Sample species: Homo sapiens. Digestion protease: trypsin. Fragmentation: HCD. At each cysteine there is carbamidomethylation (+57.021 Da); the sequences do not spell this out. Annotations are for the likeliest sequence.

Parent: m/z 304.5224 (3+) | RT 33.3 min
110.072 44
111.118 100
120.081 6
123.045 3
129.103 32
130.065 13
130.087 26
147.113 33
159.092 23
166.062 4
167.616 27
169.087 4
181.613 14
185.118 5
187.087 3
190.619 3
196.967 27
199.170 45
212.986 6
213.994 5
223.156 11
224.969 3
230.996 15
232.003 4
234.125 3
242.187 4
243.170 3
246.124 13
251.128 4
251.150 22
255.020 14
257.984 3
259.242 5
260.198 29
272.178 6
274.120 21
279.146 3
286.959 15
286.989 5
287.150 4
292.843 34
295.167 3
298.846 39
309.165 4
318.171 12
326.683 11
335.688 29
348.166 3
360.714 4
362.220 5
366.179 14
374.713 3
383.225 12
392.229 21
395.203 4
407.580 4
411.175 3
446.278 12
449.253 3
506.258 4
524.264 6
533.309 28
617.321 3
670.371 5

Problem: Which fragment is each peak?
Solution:
110.072 → immonium H
129.103 → y1-H2O
130.087 → y1-NH3
147.113 → y1
159.092 → immonium W
181.613 → b3-NH3(2+)
223.156 → int(LH-CO)
242.187 → b2
243.170 → y2-NH3
246.124 → int(SW-CO)
251.150 → int(LH)
260.198 → y2
274.120 → int(SW)
298.846 → precursor-NH3(3+)
318.171 → b5-NH3(2+)
326.683 → b5(2+)
335.688 → y5(2+)
362.220 → b3-NH3
374.713 → b6-NH3(2+)
383.225 → b6(2+)
392.229 → y6(2+)
411.175 → int(HSW)
446.278 → y3
449.253 → b4-NH3
524.264 → int(LHSW)
533.309 → y4
670.371 → y5

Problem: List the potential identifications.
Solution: KLHSWLK
Estimated confidence: 99%

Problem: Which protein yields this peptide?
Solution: ATPase family AAA domain-containing protein 5 (ATAD5, Q96QE3), residues 1075 to 1081.

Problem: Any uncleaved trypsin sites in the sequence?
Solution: The count is 1, after K1.

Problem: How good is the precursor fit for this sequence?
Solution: Calculated m/z: 304.5202; error: +7.1 ppm.

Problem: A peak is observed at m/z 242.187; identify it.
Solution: The peak at m/z 242.187 comes from b2, that is, the first 2 residues (KL), charge 1+.